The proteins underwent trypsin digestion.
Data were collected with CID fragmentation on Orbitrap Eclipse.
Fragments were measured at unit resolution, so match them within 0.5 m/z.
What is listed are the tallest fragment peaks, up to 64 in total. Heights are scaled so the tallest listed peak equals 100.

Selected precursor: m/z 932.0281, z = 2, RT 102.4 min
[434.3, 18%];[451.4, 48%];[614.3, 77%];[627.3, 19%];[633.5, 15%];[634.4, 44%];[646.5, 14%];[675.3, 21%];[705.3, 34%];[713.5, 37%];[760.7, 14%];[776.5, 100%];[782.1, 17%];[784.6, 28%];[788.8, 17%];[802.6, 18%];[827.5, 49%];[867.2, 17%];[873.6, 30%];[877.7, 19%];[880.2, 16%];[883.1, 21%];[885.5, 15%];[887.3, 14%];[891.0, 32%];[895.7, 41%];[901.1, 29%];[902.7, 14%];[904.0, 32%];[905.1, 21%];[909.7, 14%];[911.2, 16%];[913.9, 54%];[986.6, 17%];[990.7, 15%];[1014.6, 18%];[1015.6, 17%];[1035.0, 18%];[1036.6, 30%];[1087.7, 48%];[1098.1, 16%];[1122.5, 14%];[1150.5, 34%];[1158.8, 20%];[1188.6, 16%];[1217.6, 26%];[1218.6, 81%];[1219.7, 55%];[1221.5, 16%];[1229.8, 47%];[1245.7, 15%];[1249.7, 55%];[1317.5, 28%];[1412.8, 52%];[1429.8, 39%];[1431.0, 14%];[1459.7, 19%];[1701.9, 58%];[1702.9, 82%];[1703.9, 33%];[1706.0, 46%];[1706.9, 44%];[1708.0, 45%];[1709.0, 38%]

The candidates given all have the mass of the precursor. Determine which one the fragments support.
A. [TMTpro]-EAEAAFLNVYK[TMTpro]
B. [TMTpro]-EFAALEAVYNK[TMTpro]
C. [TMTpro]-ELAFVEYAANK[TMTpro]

(A)

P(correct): 0.99
Fragment assignments: 451.4 (y1+) | 614.3 (y2+) | 713.5 (y3+) | 827.5 (y4+) | 1087.7 (y6+) | 1158.8 (y7+) | 1229.8 (y8+) | 1429.8 (y10+) | 434.3 (b1+) | 634.4 (b3+) | 705.3 (b4+) | 776.5 (b5+) | 1036.6 (b7+) | 1150.5 (b8+) | 1249.7 (b9+) | 1412.8 (b10+) | 1431.0 (y10+ iso1)